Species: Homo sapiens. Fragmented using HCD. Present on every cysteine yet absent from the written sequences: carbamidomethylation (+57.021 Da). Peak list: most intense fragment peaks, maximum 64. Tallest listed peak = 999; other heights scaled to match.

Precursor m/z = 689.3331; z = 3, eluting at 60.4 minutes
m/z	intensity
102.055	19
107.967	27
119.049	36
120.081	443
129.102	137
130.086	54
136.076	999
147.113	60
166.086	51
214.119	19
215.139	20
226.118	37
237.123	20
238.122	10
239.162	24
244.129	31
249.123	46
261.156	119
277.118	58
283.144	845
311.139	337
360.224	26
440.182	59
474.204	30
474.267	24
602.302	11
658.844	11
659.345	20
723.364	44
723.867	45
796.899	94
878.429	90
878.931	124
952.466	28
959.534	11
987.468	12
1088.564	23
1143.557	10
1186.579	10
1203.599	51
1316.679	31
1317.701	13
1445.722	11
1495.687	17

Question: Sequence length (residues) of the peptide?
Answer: Number of residues: 16.

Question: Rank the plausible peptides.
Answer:
* YFYFELDETERVNVNK: 0.99

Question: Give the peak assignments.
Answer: 102.055 = Imm-E; 120.081 = Imm-F; 129.102 = y1-H2O; 130.086 = y1-NH3; 136.076 = Imm-Y; 147.113 = y1; 214.119 = int(VN); 244.129 = y2-NH3; 249.123 = int(FE-CO); 261.156 = y2; 277.118 = int(FE); 283.144 = a2; 311.139 = b2; 360.224 = y3; 440.182 = int(YFE); 474.204 = b3; 474.267 = y4; 602.302 = y10++; 658.844 = y11++; 723.364 = y12++; 723.867 = y12++ isotope; 796.899 = y13++; 878.429 = y14++; 878.931 = y14++ isotope; 959.534 = y8; 1088.564 = y9; 1186.579 = y10-NH3; 1203.599 = y10; 1316.679 = y11; 1445.722 = y12